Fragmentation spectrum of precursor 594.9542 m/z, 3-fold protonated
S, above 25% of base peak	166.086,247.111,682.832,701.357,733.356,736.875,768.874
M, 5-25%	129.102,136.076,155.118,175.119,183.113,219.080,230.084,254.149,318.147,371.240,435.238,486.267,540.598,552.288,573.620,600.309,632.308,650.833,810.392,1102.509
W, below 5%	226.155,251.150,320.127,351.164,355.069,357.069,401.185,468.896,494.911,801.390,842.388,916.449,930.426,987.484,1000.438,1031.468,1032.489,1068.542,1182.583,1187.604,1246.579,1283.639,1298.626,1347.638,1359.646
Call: VM[+15.9949]ATTGGTNLRDDIM[+15.9949]R (probable)
Chemical formula: C70H123N23O27S2
Calculated mass: 1781.8400 Da
Bonds covered: 7 of 15
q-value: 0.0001
Protein: Probable ATP-dependent RNA helicase DDX6 (DDX6, P26196)
Taxon: Homo sapiens
Observed mass: 1781.841 Da
Residues whose order the peaks leave open: G6-D13, I14-M15
Fragment assignments:
175.119 → y1
183.113 → b2-CH4SO
247.111 → b2
254.149 → b3-CH4SO
318.147 → b3
320.127 → M[+15.9949]AT internal
371.240 → y3-CH4SO
401.185 → b4-H2O
435.238 → y3
486.267 → y4-CH4SO
573.620 → precursor-CH4SO+++
600.309 → y11-CH4SO++
632.308 → y11++
650.833 → y12-CH4SO++
682.832 → y12++
701.357 → y13-CH4SO++
733.356 → y13++
736.875 → y14-CH4SO++
768.874 → y14++
810.392 → y15-CH4SO++
842.388 → y15++
1246.579 → y11-NH3
1347.638 → y12-NH3

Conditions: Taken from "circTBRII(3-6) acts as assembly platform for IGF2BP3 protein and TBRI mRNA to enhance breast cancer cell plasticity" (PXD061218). The sample was prepared from Homo sapiens. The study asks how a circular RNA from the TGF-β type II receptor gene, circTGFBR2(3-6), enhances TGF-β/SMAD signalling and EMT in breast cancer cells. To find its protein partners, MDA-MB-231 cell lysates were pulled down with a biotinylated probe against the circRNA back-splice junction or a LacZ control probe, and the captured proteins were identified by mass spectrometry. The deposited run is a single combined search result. The peptides result from digestion with trypsin. Mass spectrometer: Orbitrap Exploris 480. Fragmentation method: HCD.